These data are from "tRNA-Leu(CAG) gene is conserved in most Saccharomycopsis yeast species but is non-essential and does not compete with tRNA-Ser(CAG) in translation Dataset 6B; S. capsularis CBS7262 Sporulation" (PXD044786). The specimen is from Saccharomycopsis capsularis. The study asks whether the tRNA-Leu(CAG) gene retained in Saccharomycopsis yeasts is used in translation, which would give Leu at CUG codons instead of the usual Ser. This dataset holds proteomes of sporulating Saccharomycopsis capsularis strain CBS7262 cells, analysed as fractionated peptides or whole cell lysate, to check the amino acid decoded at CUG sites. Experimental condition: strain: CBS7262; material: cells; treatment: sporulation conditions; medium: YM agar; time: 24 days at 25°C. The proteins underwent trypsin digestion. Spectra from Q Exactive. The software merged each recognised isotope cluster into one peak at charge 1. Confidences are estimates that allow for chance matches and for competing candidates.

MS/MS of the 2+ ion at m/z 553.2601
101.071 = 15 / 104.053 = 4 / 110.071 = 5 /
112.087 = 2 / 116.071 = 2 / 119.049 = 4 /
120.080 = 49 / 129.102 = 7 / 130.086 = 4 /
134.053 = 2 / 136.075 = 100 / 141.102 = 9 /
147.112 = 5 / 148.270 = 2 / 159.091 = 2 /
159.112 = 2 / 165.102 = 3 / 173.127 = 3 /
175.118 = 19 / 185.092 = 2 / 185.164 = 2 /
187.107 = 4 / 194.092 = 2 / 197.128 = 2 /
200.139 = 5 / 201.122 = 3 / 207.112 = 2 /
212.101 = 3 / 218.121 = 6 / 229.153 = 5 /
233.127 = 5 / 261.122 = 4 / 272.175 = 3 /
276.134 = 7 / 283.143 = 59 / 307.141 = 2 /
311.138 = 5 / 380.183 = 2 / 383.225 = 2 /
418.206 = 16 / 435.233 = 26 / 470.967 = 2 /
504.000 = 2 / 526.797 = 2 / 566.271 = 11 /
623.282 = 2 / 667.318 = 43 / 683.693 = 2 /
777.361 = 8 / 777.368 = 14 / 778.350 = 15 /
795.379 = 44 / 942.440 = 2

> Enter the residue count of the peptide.
The peptide has 8 residues.

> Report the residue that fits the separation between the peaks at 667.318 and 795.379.
A residue mass of 128.059, that of glutamine (Q), matches the observed gap of 128.061.

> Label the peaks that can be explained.
175.118 y1; 435.233 y3; 566.271 y4; 667.318 y5; 795.379 y6; 942.440 y7; 311.138 b2; 418.206 y3-NH3; 777.368 y6-H2O; 778.350 y6-NH3; 283.143 a2; 233.127 internal PY-CO; 261.122 internal PY; 276.134 internal FQ; 101.071 imm Q; 104.053 imm M; 112.087 imm R-NH3; 120.080 imm F; 136.075 imm Y

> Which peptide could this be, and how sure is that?
YFQTMPYR
Certainty: very high

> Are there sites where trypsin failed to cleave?
Missed sites: 0.

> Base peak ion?
The ion at m/z 136.075 is imm Y, corresponding to the immonium ion of tyrosine.